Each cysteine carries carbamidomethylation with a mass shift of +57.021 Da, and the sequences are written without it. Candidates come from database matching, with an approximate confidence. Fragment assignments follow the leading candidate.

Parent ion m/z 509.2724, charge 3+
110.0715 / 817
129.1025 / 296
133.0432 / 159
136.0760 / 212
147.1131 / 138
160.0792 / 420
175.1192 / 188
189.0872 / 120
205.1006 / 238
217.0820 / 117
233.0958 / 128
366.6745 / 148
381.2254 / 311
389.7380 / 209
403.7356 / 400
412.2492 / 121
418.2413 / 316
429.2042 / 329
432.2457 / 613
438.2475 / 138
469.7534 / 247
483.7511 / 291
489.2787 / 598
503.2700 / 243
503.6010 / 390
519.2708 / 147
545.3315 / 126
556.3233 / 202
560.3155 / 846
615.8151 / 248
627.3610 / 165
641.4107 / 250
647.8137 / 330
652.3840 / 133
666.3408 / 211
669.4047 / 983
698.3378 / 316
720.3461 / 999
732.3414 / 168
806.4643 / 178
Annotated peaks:
175.1192  y1 +R
418.2413  y4 +GVS
489.2787  y5 +A
560.3155  y6 +A
720.3461  y7 +C
429.2042  y8++ +H
556.3233  b5
669.4047  b6 +L
806.4643  b7 +H
403.7356  b7++
483.7511  b8++ +C
519.2708  b9++ +A
652.3840  b6-NH3
641.4107  a6
503.2700  p-H2O+++
503.6010  p-NH3+++
110.0715  imm. H
133.0432  imm. C(cam)
Sequence: QGRTLLHCAAGVSR (confidence 99%)
Share of listed intensity explained: 60%; Backbone bonds with an ion: 7 of 13; Precursor neutral mass: 1524.795 Da

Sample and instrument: The fragmentation method was HCD. These are synthetic peptides, not a digest.